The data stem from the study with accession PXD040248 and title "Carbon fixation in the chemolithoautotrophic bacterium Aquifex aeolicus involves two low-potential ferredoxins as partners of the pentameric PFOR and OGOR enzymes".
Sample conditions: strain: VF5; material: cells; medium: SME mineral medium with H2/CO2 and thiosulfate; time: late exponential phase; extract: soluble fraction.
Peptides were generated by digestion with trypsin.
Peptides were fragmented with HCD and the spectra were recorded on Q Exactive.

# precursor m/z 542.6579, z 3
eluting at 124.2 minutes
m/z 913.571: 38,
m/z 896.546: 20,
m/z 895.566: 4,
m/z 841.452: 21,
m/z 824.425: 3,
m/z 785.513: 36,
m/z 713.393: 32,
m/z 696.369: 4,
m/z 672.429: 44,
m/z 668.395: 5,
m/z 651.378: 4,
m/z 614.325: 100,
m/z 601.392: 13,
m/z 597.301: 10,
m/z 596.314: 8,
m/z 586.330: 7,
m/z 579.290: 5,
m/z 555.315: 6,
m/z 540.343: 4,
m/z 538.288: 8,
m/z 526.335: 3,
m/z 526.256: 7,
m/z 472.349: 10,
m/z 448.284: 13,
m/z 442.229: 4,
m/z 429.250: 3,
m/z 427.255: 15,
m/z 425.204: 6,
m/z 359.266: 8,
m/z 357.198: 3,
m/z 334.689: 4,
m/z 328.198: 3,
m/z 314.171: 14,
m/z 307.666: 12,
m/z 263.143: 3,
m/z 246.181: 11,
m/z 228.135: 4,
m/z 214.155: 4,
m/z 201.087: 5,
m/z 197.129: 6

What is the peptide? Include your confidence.
KGAATNAVQIAELLVK
Assignment confidence: 99%
Lower-ranked matches: none found

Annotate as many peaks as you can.
246.181 y2, 359.266 y3, 472.349 y4, 601.392 y5, 672.429 y6, 785.513 y7, 913.571 y8, 328.198 b4, 429.250 b5, 614.325 b7, 307.666 b7 2+, 713.393 b8, 357.198 b8 2+, 841.452 b9, 895.566 y8-H2O, 896.546 y8-NH3, 448.284 y8-H2O 2+, 526.256 b6-NH3, 263.143 b6-H2O 2+, 596.314 b7-H2O, 597.301 b7-NH3, 696.369 b8-NH3, 824.425 b9-NH3, 586.330 a7, 201.087 int AE, 228.135 int VQ, 314.171 int IAE, 427.255 int IAEL, 442.229 int QIAE

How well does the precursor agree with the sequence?
Calculation gives m/z 542.6577, hence an error of +0.4 ppm.

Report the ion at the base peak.
You are looking at b7 at m/z 614.325, which corresponds to the first 7 residues (KGAATNA), charge 1+.